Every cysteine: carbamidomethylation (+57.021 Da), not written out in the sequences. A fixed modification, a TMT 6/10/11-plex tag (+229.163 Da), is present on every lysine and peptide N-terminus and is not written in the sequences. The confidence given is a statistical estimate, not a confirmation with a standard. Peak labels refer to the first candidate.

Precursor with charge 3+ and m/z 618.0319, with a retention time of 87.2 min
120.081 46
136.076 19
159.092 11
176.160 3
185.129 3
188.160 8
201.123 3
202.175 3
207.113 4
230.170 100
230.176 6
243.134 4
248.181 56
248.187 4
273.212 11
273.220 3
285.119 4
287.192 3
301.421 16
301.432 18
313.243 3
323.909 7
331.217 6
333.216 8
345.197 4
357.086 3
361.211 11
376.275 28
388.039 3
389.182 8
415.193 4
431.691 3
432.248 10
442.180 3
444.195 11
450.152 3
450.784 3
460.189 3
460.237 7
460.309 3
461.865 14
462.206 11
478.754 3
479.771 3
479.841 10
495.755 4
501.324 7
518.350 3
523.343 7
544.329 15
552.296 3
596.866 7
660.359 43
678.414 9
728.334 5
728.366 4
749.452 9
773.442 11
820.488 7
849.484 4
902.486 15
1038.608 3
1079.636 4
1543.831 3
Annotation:
* 376.275 = y1 +K
* 1079.636 = y7
* 596.866 = y8++ +I
* 361.211 = b1 +M
* 432.248 = b2 +A
* 660.359 = b4 +LD
* 773.442 = b5 +I
* 902.486 = b6 +E
* 678.414 = y3-NH3
* 749.452 = y4-NH3
* 820.488 = y5-NH3
* 333.216 = a1
* 136.076 = imm Y
* 230.170 = cleaved tag
Peptide: MALDIEIAAYRK
How sure: firm, 99%
Formula: C78[13C]8H144N18[15N]2O22S
Theoretical neutral mass: 1851.0694 Da
Error: +2.4 ppm
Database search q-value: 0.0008
Precursor neutral mass: 1851.074 Da

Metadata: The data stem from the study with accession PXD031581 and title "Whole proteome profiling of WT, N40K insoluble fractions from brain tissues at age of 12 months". The biological source of the sample is Mus musculus. Sample conditions: run type: fraction series; material: hippocampus; time: 12 months of age; extract: RIPA-insoluble fraction (8 M urea, 2% SDS); tmt mix: wild type and N40K transgenic; fraction: 29. The digestion used trypsin. Mass spectrometer Q Exactive HF, fragmentation HCD.